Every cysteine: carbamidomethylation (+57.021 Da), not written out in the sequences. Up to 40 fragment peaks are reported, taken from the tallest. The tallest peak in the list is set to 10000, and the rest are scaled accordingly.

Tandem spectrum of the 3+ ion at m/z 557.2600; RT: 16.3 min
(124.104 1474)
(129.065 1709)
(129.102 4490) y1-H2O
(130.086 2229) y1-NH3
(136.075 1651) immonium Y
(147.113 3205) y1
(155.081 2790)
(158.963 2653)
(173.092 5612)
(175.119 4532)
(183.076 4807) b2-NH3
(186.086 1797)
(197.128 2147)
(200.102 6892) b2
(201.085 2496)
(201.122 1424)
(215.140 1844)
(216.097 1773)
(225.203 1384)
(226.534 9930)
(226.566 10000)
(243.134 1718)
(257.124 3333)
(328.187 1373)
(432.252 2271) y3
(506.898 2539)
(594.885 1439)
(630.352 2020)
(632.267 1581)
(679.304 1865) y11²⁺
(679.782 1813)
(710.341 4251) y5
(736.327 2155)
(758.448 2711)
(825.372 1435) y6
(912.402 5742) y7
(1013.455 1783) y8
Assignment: AQIENTTSDYDREK (prob. 0.99)
Mods: none; Formula: C68H108N20O29; Cleavages seen: 8 of 13; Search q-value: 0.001; Precursor neutral mass: 1668.758 Da; Order not fixed by the main ion series: A1-Q2, E4-T6, Y10-D11, R12-E13

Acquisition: Proteins run on SDS-PAGE (short or long migration), excised from a single band, with or without cysteine reduction/alkylation, trypsin digestion; Orbitrap Exploris 480 data-dependent acquisition. Recorded for this sample: material: tomb wall material. Peptides were generated by digestion with trypsin. Source instrument: Orbitrap Exploris 480.